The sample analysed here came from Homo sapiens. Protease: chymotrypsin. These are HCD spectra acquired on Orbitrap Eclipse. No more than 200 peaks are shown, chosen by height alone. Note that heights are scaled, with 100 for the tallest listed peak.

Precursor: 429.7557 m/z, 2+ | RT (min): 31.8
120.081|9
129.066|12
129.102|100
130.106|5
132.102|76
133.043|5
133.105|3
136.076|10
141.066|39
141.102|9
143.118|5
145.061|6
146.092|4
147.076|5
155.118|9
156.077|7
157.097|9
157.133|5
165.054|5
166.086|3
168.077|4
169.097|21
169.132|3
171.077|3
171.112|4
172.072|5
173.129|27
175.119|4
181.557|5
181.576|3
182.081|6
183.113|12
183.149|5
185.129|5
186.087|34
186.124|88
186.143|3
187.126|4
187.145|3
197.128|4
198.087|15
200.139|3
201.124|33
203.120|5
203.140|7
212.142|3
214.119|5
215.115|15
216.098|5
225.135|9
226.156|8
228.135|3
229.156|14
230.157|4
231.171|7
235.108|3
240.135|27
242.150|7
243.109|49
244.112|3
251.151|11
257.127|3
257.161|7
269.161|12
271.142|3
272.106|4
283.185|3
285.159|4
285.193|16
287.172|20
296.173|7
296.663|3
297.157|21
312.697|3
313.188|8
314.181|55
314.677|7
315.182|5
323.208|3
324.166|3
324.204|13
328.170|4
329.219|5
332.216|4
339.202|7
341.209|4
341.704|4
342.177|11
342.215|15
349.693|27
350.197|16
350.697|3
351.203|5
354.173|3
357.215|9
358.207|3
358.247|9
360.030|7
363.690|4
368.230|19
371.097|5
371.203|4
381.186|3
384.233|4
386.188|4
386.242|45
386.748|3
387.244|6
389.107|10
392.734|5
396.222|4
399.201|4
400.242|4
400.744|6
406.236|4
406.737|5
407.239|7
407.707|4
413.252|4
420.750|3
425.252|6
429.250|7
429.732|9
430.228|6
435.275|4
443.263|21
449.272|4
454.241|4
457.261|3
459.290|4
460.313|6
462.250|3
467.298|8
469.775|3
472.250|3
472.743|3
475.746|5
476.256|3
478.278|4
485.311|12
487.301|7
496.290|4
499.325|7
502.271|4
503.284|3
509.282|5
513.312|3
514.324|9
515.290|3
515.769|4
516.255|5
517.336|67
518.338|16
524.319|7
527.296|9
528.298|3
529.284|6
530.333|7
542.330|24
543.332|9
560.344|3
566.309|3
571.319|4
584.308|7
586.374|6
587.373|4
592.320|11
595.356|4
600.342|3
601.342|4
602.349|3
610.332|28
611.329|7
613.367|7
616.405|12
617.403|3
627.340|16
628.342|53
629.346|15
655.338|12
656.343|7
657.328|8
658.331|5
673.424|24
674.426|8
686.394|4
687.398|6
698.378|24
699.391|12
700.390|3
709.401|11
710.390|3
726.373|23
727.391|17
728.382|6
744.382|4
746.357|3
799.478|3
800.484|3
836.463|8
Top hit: GGAGVGKTVL
Confidence in the match: confident
Lower-ranked matches: n/a
PTMs: none; Intensity explained: 35%; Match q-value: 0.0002; Protein's organism: Homo sapiens
Fragment ions: 132.102 is y1 | 133.105 is y1+i | 168.077 is b3-H2O | 186.087 is b3 | 214.119 is internal GVG | 215.115 is a4 | 228.135 is internal AGV | 231.171 is y2 | 243.109 is b4 | 244.112 is b4+i | 269.161 is internal GKT-H2O | 285.159 is internal GAGV | 285.193 is internal VGK | 287.172 is internal GKT | 314.181 is a5 | 314.677 is b8²⁺ | 315.182 is b8²⁺+i | 324.166 is b5-H2O | 329.219 is internal KTV | 332.216 is y3 | 342.177 is b5 | 342.215 is internal GVGK | 371.203 is a6 | 381.186 is b6-H2O | 386.242 is internal VGKT | 387.244 is internal VGKT+i | 392.734 is y9-NH3²⁺ | 399.201 is b6 | 420.750 is parent-H2O²⁺ | 460.313 is y4 | 499.325 is y5-H2O | 509.282 is b7-H2O | 517.336 is y5 | 518.338 is y5+i | 527.296 is b7 | 528.298 is b7+i | 610.332 is b8-H2O | 616.405 is y6 | 617.403 is y6+i | 628.342 is b8 | 629.346 is b8+i | 673.424 is y7 | 674.426 is y7+i | 709.401 is b9-H2O | 710.390 is b9-NH3